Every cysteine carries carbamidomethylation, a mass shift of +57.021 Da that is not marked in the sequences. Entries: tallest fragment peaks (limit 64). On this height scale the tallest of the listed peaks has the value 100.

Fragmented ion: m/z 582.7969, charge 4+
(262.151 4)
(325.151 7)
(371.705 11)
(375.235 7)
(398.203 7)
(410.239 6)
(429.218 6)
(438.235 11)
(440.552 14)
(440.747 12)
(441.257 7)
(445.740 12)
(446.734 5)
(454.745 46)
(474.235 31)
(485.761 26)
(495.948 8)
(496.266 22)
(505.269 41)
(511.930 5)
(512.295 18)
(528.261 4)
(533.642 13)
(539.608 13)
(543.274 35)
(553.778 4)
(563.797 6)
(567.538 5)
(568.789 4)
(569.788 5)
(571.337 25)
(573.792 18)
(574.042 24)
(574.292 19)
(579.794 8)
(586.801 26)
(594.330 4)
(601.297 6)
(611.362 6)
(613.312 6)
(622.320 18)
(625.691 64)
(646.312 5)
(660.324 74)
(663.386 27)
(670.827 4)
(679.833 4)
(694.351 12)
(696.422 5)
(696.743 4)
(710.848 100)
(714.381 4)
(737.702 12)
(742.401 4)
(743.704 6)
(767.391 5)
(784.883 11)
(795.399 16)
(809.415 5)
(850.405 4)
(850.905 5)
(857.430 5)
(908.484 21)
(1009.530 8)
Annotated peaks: 262.15 = y2 +SR, 375.24 = y3 +L, 512.30 = y4 +H, 611.36 = y5 +V, 742.40 = y6 +M, 371.71 = y6 2+, 857.43 = y7 +D, 429.22 = y7 2+, 485.76 = y8 2+ +L, 543.27 = y9 2+ +D, 660.32 = y11 2+ +YA, 440.55 = y11 3+, 710.85 = y12 2+ +T, 474.24 = y12 3+, 767.39 = y13 2+ +L, 511.93 = y13 3+, 743.70 = y19 3+, 694.35 = b6, 795.40 = b7 +T, 398.20 = b7 2+, 908.48 = b8 +L, 454.75 = b8 2+, 1009.53 = b9 +T, 505.27 = b9 2+, 586.80 = b10 2+ +Y, 622.32 = b11 2+ +A, 679.83 = b12 2+ +D, 594.33 = y5-NH3, 569.79 = y10-H2O 2+, 445.74 = b8-H2O 2+, 496.27 = b9-H2O 2+, 613.31 = b11-H2O 2+, 670.83 = b12-H2O 2+, 784.88 = b14-H2O 2+, 850.41 = b15-H2O 2+, 850.91 = b15-H2O 2+ M+1
Proposed peptide: VPRPEDTLTYADLDMVHLSR (prob. 99%)
Monoisotopic mass: 2327.1580 Da
Explained intensity: 66%
Bonds covered: 14 of 19
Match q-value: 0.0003
Precursor neutral mass: 2327.158 Da
Stretches of unproven order: P2-D6, S19-R20

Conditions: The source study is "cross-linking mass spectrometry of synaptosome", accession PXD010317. The sample comes from Mus musculus. Sample details: run type: fraction series; strain: C57BL/6; material: hippocampus; extract: synaptosome fraction; treatment: DSSO cross-linking; fraction: SCX fraction 17. Digested with trypsin. Recorded with CID fragmentation (instrument: LTQ Orbitrap Elite).